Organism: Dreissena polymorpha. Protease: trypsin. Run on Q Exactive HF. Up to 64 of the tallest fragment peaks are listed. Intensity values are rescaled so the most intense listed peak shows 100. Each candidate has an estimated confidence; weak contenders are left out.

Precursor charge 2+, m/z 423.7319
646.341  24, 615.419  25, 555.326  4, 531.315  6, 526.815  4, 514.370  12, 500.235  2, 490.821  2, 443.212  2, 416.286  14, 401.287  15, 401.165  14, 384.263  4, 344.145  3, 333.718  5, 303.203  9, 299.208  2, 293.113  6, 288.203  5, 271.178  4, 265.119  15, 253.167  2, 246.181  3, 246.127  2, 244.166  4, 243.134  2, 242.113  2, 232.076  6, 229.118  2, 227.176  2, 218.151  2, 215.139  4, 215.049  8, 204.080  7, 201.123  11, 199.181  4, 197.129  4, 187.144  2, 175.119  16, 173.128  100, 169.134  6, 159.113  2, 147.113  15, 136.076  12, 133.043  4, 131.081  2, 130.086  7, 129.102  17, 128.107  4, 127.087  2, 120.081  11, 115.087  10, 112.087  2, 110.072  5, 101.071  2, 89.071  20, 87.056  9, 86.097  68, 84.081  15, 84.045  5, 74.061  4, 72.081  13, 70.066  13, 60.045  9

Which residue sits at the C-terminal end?
Residue: lysine (K).

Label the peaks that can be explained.
147.113 y1 +K; 246.181 y2 +V; 303.203 y3 +G; 416.286 y4 +L; 531.315 y5 +D; 646.341 y6 +D; 201.123 b2 +SL; 129.102 y1-H2O; 130.086 y1-NH3; 60.045 a1; 173.128 a2; 229.118 internal LD; 344.145 internal LDD; 401.165 internal DDLG; 72.081 immonium V; 84.081 immonium K-NH3; 86.097 immonium L/I

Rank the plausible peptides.
SLDDLGVK, 0.99

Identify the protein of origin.
NADP-dependent oxidoreductase domain-containing protein (DPMN_014309, A0A9D4S3C2), residues 100 to 107.

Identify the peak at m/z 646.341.
m/z 646.341 corresponds to y6, i.e. the last 6 residues (DDLGVK), charge 1+.

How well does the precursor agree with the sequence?
Calc. m/z 423.7320, error -0.2 ppm.